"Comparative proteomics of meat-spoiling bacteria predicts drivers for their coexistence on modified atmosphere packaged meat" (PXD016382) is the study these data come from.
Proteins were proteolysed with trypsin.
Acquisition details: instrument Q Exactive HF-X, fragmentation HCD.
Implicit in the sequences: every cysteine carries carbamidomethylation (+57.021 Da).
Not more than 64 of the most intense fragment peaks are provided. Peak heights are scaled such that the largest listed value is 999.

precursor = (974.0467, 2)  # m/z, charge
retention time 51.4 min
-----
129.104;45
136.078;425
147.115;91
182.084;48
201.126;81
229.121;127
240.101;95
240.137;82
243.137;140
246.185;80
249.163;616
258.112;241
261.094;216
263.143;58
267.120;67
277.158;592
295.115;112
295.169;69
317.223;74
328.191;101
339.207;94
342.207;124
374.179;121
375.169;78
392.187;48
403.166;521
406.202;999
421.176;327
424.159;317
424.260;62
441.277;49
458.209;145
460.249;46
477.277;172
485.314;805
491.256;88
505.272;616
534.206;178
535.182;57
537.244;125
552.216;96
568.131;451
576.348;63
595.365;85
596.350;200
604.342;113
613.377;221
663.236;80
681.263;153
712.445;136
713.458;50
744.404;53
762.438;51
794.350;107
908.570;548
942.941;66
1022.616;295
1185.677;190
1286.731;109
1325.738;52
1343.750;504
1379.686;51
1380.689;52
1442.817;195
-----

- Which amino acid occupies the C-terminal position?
  That is lysine (K).

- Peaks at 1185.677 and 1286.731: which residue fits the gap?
  The peaks are 101.054 apart, matching threonine (T) with residue mass 101.048.

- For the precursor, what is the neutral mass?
  Mass (neutral) 1946.079 Da, computed as (m/z − 1.00728) × 2.

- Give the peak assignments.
  147.12  y1 +K
246.19  y2 +V
317.22  y3 +A
485.31  y5 +PA
613.38  y6 +Q
712.45  y7 +V
908.57  y9 +PV
1022.62  y10 +N
1185.68  y11 +Y
1286.73  y12 +T
1343.75  y13 +G
1442.82  y14 +V
277.16  b2 +YI
406.20  b3 +E
505.27  b4 +V
604.34  b5 +V
129.10  y1-H2O
596.35  y6-NH3
1325.74  y13-H2O
762.44  y15-H2O++
744.40  b7-H2O
249.16  a2
477.28  a4
576.35  a5
201.13  int(EV-CO)
229.12  int(EV)
240.14  int(PAA)
243.14  int(IE)
328.19  int(EVV)
339.21  int(PAAV)
342.21  int(IEV)
375.17  int(YNP)
424.26  int(PVVQ)
441.28  int(IEVV)
136.08  imm(Y)

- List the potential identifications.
  YIEVVGTYNPVVQPAAVK (prob. 99%)

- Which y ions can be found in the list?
  y1, y2, y3, y5, y6, y7, y9, y10, y11, y12, y13 and y14.

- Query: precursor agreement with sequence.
  A theoretical m/z of 974.0329 puts the error at +14.1 ppm.

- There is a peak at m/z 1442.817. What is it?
  m/z 1442.817, ion y14, the last 14 residues (VGTYNPVVQPAAVK), charge 1+.